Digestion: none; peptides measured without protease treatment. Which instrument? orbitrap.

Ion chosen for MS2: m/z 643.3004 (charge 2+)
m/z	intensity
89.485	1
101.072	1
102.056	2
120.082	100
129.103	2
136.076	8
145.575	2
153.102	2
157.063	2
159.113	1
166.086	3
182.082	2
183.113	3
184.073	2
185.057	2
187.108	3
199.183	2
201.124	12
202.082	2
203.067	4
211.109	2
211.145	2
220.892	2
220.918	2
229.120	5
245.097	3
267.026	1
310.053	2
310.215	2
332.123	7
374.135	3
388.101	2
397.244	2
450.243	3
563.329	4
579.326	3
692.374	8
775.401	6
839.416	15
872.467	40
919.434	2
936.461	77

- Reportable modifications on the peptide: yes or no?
  Yes, report oxidation on M5.

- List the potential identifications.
  DSFPM[+15.9949]ELRQF, 98%

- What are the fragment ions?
  101.072,Imm-Q
102.056,Imm-E
120.082,Imm-F
166.086,y1
185.057,b2-H2O
203.067,b2
245.097,internal PM[+15.9949]
332.123,b3-H2O
450.243,y3
563.329,y4
692.374,y5
839.416,y6
872.467,y7-CH4SO
919.434,y7-NH3
936.461,y7

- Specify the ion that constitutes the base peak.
  You are looking at Imm-F at m/z 120.082, which corresponds to the immonium ion of phenylalanine.

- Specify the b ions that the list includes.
  b2.

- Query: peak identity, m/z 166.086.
  Ion y1 is the peak at m/z 166.086: the last residue (F), charge 1+.